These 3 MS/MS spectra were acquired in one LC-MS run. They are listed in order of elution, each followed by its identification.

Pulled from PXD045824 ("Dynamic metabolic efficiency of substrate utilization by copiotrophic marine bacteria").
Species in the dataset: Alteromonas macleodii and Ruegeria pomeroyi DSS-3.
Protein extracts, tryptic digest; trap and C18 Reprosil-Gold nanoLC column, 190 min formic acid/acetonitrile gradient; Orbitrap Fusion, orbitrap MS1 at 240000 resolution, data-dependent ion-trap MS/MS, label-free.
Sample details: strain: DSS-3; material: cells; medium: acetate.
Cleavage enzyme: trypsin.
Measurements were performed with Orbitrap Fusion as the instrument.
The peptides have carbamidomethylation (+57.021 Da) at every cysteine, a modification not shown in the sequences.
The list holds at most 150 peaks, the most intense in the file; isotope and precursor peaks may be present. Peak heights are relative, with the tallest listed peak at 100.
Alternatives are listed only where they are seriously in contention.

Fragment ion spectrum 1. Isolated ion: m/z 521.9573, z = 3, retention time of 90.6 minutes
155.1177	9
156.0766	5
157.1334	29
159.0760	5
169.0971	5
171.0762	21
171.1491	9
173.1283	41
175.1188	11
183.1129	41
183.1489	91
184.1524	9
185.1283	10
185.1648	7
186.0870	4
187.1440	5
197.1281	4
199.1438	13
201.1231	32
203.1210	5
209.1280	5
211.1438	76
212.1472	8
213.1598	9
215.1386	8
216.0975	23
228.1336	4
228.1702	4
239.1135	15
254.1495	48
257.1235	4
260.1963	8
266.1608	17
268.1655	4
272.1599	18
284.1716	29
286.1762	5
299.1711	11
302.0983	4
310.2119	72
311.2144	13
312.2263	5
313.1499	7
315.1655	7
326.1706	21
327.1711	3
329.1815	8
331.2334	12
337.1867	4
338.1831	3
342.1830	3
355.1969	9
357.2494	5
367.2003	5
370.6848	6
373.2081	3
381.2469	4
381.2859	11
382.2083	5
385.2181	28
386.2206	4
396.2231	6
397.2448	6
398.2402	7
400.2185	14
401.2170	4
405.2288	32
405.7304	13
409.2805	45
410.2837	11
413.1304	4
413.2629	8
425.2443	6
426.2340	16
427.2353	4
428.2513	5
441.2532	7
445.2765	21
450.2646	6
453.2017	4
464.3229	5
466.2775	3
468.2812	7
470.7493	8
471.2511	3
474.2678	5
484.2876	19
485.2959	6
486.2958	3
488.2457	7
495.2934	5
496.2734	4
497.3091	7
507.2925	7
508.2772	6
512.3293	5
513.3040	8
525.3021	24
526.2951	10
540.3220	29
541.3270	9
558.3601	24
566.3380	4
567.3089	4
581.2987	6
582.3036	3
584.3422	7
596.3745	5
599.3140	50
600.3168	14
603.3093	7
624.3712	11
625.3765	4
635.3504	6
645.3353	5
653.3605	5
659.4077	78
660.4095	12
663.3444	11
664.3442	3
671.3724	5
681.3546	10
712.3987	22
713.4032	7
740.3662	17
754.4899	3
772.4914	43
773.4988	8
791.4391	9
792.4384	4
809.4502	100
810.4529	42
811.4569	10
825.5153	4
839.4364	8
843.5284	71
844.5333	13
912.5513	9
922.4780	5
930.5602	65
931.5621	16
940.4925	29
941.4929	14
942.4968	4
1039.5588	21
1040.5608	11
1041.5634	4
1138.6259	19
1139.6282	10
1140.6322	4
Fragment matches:
- y2, 284.17
- y3, 385.22
- y4, 484.29
- y5, 599.31
- y6, 712.40
- y7, 809.45
- y7++, 405.23
- y8, 940.49
- y8++, 470.75
- y9, 1039.56
- y10, 1138.63
- b3, 216.10
- b4, 313.15
- b5, 426.23
- b6, 525.30
- b7, 624.37
- y2-H2O, 266.16
- y4-H2O, 466.28
- y5-H2O, 581.30
- y7-H2O, 791.44
- y7-H2O++, 396.22
- y8-H2O, 922.48
- b6-H2O, 507.29
- a5, 398.24
- a6, 497.31
- a7, 596.37
- internal PIV, 310.21
- internal IVV, 312.23
- internal PLD, 326.17
- internal VTH, 338.18
- internal MPL, 342.18
- internal APIV, 381.25
- internal PIVV, 409.28
- internal VVMP, 427.24
- internal VMPL, 441.25
- internal PIVVM, 540.32
- internal PLDVTH, 663.34
- internal PIV isotope, 311.21
- internal PLD isotope, 327.17
- y3 isotope, 386.22
- y7++ isotope, 405.73
- internal PIVV isotope, 410.28
- y8++ isotope, 471.25
- internal PIVVM isotope, 541.33
- y5-H2O isotope, 582.30
- y5 isotope, 600.32
- b7 isotope, 625.38
- internal PLDVTH isotope, 664.34
- y6 isotope, 713.40
- y7-H2O isotope, 792.44
- y7 isotope, 810.45
- y7 2nd isotope, 811.46
- y8 isotope, 941.49
- y8 2nd isotope, 942.50
- y9 isotope, 1040.56
- y9 2nd isotope, 1041.56
- y10 isotope, 1139.63
- y10 2nd isotope, 1140.63
Likeliest peptide: SGAPIVVMPLDVTHK
P(correct): 0.99
Share of listed intensity explained: 42%
Cleavages seen: 11 of 14
Protein: Inosine-uridine preferring nucleoside hydrolase (iunH, Q5LQL8)
Species: Ruegeria pomeroyi
Residues the ladder does not order: S1-A3, H14-K15

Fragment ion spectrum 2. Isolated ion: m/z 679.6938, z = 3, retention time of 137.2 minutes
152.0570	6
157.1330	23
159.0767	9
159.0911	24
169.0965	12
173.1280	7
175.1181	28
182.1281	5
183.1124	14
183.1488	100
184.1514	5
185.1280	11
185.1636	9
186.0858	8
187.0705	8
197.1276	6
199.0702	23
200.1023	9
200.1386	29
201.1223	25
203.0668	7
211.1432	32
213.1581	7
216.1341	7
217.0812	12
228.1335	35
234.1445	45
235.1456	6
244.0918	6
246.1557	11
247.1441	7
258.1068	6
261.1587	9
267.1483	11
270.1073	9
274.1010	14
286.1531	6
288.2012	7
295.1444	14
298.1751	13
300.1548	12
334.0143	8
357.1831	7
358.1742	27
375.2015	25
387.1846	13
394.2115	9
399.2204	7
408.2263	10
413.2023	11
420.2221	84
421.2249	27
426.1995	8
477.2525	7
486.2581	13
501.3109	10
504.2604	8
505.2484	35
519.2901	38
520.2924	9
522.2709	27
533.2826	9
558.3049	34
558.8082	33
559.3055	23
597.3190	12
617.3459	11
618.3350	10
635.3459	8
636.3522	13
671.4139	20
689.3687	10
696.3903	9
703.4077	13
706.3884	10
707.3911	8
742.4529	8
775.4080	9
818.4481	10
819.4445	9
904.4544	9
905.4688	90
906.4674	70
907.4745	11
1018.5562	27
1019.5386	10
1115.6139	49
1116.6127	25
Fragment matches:
- y2, 234.14
- y3, 420.22
- y4, 519.29
- y6, 703.41
- y7, 818.45
- y8, 905.47
- y9, 1018.56
- y10, 1115.61
- y10++, 558.30
- b2, 228.13
- b3, 375.20
- b4, 522.27
- b5, 635.35
- b6, 706.39
- y2-H2O, 216.13
- b3-NH3, 358.17
- b4-H2O, 504.26
- b4-NH3, 505.25
- b5-H2O, 617.35
- b5-NH3, 618.34
- b6-NH3, 689.37
- b7-H2O, 775.41
- b8-H2O, 904.45
- a2, 200.14
- internal LA-CO, 157.13
- internal AS, 159.08
- internal LS-CO, 173.13
- internal LS-H2O, 183.11
- internal PL-CO, 183.15
- internal LA, 185.13
- internal LV-CO, 185.16
- internal DA, 187.07
- internal SE-H2O, 199.07
- internal LS, 201.12
- internal SD, 203.07
- internal PL, 211.14
- internal LV, 213.16
- internal SE, 217.08
- internal VF, 247.14
- internal FL, 261.16
- internal FF-CO, 267.15
- internal SDA, 274.10
- internal VW, 286.15
- internal FF, 295.14
- internal PLS, 298.18
- internal DAL, 300.15
- internal LSDA, 387.18
- internal VFF, 394.21
- internal DALV, 399.22
- internal FFL, 408.23
- internal PLSD, 413.20
- internal PLSDAL, 597.32
- W immonium, 159.09
- internal PL-CO isotope, 184.15
- y2 isotope, 235.15
- y3 isotope, 421.22
- y4 isotope, 520.29
- y10++ isotope, 558.81
- y10++ 2nd isotope, 559.31
- b6 isotope, 707.39
- y7 isotope, 819.44
- y8 isotope, 906.47
- y8 2nd isotope, 907.47
- y10 isotope, 1116.61
Likeliest peptide: QVFFLASEPLSDALVWSK
P(correct): 0.99
Share of listed intensity explained: 85%
Cleavages seen: 13 of 17
Protein: Branched-chain amino acid ABC transporter, periplasmic substrate-binding protein (SPO0825, Q5LV77)
Species: Ruegeria pomeroyi
Residues the ladder does not order: Q1-V2, S7-E8, A13-L14, S17-K18

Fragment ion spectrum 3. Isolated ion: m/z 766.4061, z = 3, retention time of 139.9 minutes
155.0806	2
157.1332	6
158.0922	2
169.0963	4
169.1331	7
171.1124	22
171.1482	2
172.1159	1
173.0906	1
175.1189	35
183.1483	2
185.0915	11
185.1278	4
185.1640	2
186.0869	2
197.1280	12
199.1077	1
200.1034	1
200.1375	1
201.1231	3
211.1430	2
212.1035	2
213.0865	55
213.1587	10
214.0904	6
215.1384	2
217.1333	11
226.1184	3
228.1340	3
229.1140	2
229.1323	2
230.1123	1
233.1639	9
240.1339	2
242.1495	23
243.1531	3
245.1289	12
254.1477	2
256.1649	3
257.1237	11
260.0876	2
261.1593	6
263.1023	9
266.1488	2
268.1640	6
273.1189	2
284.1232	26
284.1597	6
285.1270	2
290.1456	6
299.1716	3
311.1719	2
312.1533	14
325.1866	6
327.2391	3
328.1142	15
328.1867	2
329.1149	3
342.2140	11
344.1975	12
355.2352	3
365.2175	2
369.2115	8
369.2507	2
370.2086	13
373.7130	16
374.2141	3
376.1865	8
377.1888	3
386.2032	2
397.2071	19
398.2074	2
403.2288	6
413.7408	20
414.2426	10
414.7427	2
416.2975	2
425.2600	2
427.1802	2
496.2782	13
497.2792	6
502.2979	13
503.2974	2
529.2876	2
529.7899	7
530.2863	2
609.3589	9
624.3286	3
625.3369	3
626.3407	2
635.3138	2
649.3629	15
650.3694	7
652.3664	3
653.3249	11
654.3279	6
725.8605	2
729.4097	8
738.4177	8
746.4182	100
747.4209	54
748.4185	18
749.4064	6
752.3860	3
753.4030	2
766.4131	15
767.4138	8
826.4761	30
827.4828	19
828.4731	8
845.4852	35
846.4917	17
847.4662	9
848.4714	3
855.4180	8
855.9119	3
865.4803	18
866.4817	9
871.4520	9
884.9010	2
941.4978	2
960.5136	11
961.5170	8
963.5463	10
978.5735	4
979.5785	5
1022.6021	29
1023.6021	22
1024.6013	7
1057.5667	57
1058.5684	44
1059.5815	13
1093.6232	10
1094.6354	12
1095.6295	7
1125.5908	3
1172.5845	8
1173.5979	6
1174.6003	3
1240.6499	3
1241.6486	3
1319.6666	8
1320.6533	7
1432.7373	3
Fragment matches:
- y1, 175.12
- y2, 290.15
- y3, 403.23
- y4, 502.30
- y5, 649.36
- y5++, 325.19
- y6, 746.42
- y6++, 373.71
- y7, 845.49
- y8, 960.51
- y9, 1057.57
- y9++, 529.29
- y10, 1172.58
- y11, 1319.67
- y12, 1432.74
- b2, 171.11
- b3, 242.15
- b4, 299.17
- b5, 370.21
- b8, 653.32
- b10, 865.48
- b13, 1240.65
- y1-NH3, 158.09
- y2-NH3, 273.12
- y3-NH3, 386.20
- y15-H2O++, 871.45
- b8-H2O, 635.31
- b10-H2O, 847.47
- a5, 342.21
- prec+++, 766.41
- internal AP, 169.10
- internal VP-CO, 169.13
- internal DP-CO, 185.09
- internal LV-CO, 185.16
- internal GAG, 186.09
- internal VP, 197.13
- internal AGA, 200.10
- internal DP, 213.09
- internal LV, 213.16
- internal PF-CO, 217.13
- internal GAP, 226.12
- internal LF-CO, 233.16
- internal APA, 240.13
- internal PF, 245.13
- internal GAGA, 257.12
- internal LF, 261.16
- internal FD, 263.10
- internal PAD, 284.12
- internal PDV, 312.15
- internal DPD, 328.11
- internal DLV, 328.19
- internal VPF, 344.20
- internal LFD, 376.19
- internal PADL, 397.21
- internal DPDV, 427.18
- internal PADLV, 496.28
- internal PADLVL, 609.36
- b2 isotope, 172.12
- internal DP isotope, 214.09
- b3 isotope, 243.15
- internal PAD isotope, 285.13
- internal DPD isotope, 329.11
- y6++ isotope, 374.21
- internal LFD isotope, 377.19
- internal PADL isotope, 398.21
- internal PADLV isotope, 497.28
- y4 isotope, 503.30
- y5 isotope, 650.37
- b8 isotope, 654.33
- y6 isotope, 747.42
- y6 2nd isotope, 748.42
- y7 isotope, 846.49
- b10-H2O isotope, 848.47
- b10 isotope, 866.48
- y8 isotope, 961.52
- y9 isotope, 1058.57
- y10 isotope, 1173.60
- y10 2nd isotope, 1174.60
- b13 isotope, 1241.65
Likeliest peptide: LGAGAPADLVLFDPDVPFVLDR
P(correct): 0.90
Share of listed intensity explained: 72%
Cleavages seen: 17 of 21
Protein: Dihydroorotase, multifunctional complex type (SPO0284, Q5LX78)
Species: Ruegeria pomeroyi
Residues the ladder does not order: L1-G2, P6-D8, L9-V10
Probably co-isolated: VAALLSGDVDFIAPVPPTDLKR [z=3] - b4 355.24, y3 416.30, y7 826.48, b10 941.50, y9 1022.60